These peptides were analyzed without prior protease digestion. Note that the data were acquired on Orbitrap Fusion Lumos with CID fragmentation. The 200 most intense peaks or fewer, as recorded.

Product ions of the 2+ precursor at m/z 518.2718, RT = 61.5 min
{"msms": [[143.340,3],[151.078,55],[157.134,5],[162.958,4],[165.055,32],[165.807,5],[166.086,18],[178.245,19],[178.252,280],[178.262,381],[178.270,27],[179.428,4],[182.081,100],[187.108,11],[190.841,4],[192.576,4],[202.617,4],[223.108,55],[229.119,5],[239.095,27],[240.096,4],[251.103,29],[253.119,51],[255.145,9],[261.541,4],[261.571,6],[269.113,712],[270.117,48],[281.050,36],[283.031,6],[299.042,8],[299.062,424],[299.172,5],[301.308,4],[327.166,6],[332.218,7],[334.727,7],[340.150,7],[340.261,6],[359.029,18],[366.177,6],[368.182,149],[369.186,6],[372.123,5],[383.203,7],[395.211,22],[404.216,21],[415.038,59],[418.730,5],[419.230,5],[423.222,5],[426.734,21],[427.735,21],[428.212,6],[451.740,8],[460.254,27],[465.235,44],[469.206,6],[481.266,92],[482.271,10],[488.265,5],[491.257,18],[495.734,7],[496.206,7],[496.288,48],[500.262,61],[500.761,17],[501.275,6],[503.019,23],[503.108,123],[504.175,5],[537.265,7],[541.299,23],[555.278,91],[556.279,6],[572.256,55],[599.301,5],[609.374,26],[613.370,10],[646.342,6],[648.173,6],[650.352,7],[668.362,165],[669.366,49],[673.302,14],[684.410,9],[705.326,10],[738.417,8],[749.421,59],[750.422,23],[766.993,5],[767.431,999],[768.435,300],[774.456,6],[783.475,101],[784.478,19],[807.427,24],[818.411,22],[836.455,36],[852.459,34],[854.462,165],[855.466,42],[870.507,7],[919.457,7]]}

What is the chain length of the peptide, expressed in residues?
Residues: 9.

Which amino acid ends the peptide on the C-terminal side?
Y (tyrosine).

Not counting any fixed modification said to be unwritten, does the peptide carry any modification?
Nope.

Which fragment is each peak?
182.081 (y1 +Y), 269.113 (y2 +S), 368.182 (y3 +V), 481.266 (y4 +L), 807.427 (y7 +PTQ), 229.119 (b2 +EV), 555.278 (b5 +PTQ), 668.362 (b6 +L), 767.431 (b7 +V), 854.462 (b8 +S), 251.103 (y2-H2O), 537.265 (b5-H2O), 650.352 (b6-H2O), 749.421 (b7-H2O), 836.455 (b8-H2O), 187.108 (VS internal), 327.166 (PTQ internal), 270.117 (y2 isotope), 369.186 (y3 isotope), 482.271 (y4 isotope), 556.279 (b5 isotope), 669.366 (b6 isotope), 750.422 (b7-H2O isotope), 768.435 (b7 isotope), 855.466 (b8 isotope)

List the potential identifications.
EVPTQLVSY
Chance of being right: 90%
Alternatives: PTLDQIVSY (5%)
Different peptides fit this precursor.

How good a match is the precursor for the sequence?
The calculated value is m/z 518.2715, and the resulting error is +0.6 ppm.